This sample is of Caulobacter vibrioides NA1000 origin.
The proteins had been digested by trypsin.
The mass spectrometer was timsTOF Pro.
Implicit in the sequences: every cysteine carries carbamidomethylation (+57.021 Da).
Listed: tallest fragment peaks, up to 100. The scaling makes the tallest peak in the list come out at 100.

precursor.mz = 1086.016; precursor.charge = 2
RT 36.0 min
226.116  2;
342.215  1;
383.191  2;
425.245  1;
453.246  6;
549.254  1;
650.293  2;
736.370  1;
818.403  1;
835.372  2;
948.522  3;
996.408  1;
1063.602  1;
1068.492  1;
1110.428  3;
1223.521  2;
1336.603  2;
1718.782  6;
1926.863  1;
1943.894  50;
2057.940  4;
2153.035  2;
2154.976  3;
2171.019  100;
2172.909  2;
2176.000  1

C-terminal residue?
Arginine, R.

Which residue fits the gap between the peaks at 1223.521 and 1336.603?
The gap equals 113.082 and corresponds to leucine or isoleucine (L/I), which has a residue mass of 113.084.

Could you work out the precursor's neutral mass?
Taking the proton mass 1.00728 off the m/z and then multiplying by 2 gives 2170.017 Da.

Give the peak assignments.
2171.019 [parent] | 1943.894 [y19] | 1718.782 [y17] | 453.246 [b4] | 2057.940 [y20] | 1110.428 [y11] | 948.522 [b9] | 1336.603 [y13] | 650.293 [y6] | 835.372 [y9] | 383.191 [int(PGEV)] | 1223.521 [y12] | 1926.863 [y19-NH3] | 736.370 [b7] | 549.254 [y5] | 818.403 [b8-NH3]

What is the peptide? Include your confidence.
LNPQPGEVIIDCAGGTGDMAR
How sure: very strong, 99%

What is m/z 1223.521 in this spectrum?
Ion: y12. m/z: 1223.521. Corresponds to the last 12 residues (IDCAGGTGDMAR), charge 1+.